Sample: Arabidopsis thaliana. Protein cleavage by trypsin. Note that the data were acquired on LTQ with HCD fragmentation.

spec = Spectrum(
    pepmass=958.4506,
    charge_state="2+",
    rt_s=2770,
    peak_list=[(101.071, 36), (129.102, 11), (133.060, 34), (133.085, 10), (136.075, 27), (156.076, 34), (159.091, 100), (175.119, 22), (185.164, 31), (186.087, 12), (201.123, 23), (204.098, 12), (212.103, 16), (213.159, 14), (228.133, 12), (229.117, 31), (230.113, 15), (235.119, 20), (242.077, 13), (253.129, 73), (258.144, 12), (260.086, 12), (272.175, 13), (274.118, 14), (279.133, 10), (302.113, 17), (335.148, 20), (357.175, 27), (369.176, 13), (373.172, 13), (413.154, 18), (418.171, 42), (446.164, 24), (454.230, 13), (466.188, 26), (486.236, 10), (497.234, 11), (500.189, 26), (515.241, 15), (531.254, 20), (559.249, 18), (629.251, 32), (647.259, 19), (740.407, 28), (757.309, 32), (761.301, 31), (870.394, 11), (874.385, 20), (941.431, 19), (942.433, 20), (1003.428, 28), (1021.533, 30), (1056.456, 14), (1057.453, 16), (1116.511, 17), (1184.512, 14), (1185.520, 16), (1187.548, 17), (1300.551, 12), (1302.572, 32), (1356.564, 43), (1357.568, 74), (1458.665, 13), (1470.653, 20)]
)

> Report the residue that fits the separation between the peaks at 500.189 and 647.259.
The two peaks differ by 147.070; this matches phenylalanine (F), residue mass 147.068.

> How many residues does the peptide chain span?
17 residues long.

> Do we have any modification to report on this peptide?
Yep: carbamidomethylation on C15.

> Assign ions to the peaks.
101.071 = imm. Q, 156.076 = y1, 201.123 = a2, 229.117 = b2, 235.119 = y2-H2O, 253.129 = y2, 258.144 = int TGV, 357.175 = b3, 373.172 = int TGVD, 413.154 = y3, 497.234 = b5-H2O, 500.189 = y4, 515.241 = b5, 629.251 = y5-H2O, 647.259 = y5, 761.301 = y6, 874.385 = y7, 1003.428 = y8, 1116.511 = y9, 1187.548 = y10, 1302.572 = y11, 1458.665 = y13

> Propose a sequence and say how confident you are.
VEQTGVDALEINFSC(+57.02)PH
Assignment confidence: secure, 99%
Not ruled out: -

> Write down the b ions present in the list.
b2, b3 and b5.

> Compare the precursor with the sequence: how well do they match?
A theoretical m/z of 958.4464 puts the error at +4.4 ppm.